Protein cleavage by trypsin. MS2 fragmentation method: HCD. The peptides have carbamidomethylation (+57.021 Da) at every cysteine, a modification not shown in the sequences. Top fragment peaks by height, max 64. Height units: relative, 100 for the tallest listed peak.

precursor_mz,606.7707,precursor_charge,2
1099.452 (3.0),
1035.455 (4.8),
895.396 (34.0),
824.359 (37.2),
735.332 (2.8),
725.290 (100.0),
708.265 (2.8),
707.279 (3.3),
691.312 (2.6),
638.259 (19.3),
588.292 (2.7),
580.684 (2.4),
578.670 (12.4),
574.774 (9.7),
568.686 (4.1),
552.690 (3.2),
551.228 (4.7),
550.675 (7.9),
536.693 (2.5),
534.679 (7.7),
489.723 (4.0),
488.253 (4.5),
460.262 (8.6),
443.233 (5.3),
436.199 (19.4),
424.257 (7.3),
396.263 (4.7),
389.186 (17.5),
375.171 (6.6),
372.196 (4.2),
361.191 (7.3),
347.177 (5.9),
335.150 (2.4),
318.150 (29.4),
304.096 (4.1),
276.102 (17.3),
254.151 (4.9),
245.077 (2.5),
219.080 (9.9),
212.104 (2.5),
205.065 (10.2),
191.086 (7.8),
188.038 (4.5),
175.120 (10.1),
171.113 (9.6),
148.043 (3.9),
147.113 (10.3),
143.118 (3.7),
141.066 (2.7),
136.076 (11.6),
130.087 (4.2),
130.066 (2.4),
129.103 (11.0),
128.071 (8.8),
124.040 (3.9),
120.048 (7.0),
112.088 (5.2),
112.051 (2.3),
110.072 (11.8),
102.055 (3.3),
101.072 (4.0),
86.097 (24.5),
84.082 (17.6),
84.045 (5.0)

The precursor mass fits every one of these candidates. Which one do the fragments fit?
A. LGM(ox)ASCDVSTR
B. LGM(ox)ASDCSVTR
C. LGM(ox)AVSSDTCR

Answer C: LGM(ox)AVSSDTCR.

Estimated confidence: 99%
Peak annotations:
mz,ion
86.10,imm. L/I
112.09,imm. R-NH3
143.12,a2
171.11,b2
175.12,y1
191.09,int M(ox)A-CO
205.07,int GM(ox)
219.08,int M(ox)A
254.15,b3-CH4SO
276.10,int GM(ox)A
318.15,b3
335.15,y2
361.19,a4
375.17,int GM(ox)AV
389.19,b4
424.26,b5-CH4SO
436.20,y3
460.26,a5
488.25,b5
551.23,y4
574.77,p-CH4SO++
638.26,y5
707.28,y6-H2O
708.27,y6-NH3
725.29,y6
824.36,y7
895.40,y8
1035.46,y10-CH4SO
1099.45,y10